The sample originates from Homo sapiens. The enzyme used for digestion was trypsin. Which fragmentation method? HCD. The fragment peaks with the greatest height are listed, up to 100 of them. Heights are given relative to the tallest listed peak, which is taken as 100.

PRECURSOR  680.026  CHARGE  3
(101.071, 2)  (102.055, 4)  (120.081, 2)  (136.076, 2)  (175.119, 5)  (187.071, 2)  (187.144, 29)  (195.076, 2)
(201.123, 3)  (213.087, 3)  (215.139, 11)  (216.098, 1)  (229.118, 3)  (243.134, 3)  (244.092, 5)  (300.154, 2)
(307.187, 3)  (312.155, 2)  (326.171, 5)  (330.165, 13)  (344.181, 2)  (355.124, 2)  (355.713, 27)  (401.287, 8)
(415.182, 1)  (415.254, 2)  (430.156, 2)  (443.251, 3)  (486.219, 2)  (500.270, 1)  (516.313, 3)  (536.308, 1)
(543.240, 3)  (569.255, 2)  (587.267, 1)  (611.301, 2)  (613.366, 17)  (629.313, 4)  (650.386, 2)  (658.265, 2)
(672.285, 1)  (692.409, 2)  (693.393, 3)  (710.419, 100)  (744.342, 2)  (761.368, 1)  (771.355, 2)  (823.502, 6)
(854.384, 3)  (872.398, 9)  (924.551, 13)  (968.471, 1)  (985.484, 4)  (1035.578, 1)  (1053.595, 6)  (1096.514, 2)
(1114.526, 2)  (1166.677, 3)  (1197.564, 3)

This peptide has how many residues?
18 residues.

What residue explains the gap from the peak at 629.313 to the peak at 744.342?
It works out to 115.029, which fits asparagine (N) with deamidation (residue mass 115.027).

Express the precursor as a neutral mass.
2037.056 Da, found by subtracting 1.00728 from the m/z and multiplying the difference by 3.

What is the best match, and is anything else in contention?
TLDLGEN(deam)QLETLPPDLLR
Posterior probability: 95%
Not ruled out: TLDLGENQ(deam)LETLPPDLLR (5%)
The peaks do not settle the modification site.

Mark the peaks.
y1	175.119
y3	401.287
y4	516.313
y5	613.366
y5++	307.187
y6	710.419
y6++	355.713
y7	823.502
y8	924.551
y9	1053.595
y10	1166.677
b2	215.139
b3	330.165
b4	443.251
b5	500.270
b6	629.313
b7	744.342
b8	872.398
b9	985.484
b10	1114.526
y6-H2O	692.409
y6-NH3	693.393
y9-H2O	1035.578
b3-H2O	312.155
b6-H2O	611.301
b8-H2O	854.384
b10-H2O	1096.514
b11-H2O	1197.564
a2	187.144
a4	415.254
GE internal	187.071
LD-CO internal	201.123
PD internal	213.087
N(deam)Q-CO internal	216.098
LD internal	229.118
LE internal	243.134
N(deam)Q internal	244.092
LGE internal	300.154
PDL internal	326.171
LET internal	344.181
DLGE internal	415.182
GEN(deam)Q internal	430.156
EN(deam)QL internal	486.219
PPDLL internal	536.308
imm Q	101.071
imm E	102.055

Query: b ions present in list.
b2, b3, b4, b5, b6, b7, b8, b9 and b10.

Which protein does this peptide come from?
Leucine-rich alpha-2-glycoprotein (LRG1, P02750), residues 192 to 209.